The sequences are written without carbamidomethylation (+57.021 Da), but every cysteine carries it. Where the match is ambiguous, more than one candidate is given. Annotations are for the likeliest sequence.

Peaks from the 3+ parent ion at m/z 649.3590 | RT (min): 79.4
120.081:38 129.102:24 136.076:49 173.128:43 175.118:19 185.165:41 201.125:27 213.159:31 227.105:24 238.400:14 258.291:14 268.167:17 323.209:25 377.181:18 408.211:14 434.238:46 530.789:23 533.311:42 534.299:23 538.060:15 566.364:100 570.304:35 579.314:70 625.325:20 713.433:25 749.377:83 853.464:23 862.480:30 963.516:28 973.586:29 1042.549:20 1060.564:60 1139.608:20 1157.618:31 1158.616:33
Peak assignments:
175.12 y(1) +R
434.24 y(4) +TSA
533.31 y(5) +V
749.38 y(7) +TD
963.52 y(9) +TI
1060.56 y(10) +P
530.79 y(10) 2+
1157.62 y(11) +P
579.31 y(11) 2+
213.16 b(2) +VL
1042.55 y(10)-H2O
1139.61 y(11)-H2O
570.30 y(11)-H2O 2+
185.17 a(2)
173.13 VT-CO internal
201.13 VT internal
377.18 VNY internal
625.33 PPTITD internal
136.08 imm(Y)
1158.62 y(11) iso1
ID: VLVTVNYPPTITDVTSAR
Estimated probability: 0.90
Chemical formula: C87H144N22O28 | Calculated mass: 1945.0520 Da | Bonds covered: 8 of 17 | Protein match: IgLON family member 5 (Iglon5, A0ABK0LA63) | Protein positions: 210-227 | Organism: Rattus norvegicus | Precursor neutral mass: 1945.055 Da

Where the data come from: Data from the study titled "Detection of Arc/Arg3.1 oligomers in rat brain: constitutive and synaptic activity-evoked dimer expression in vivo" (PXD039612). The sample derives from Rattus norvegicus. Protease for the digest: trypsin. Instrument and fragmentation method: Orbitrap Exploris 480, HCD.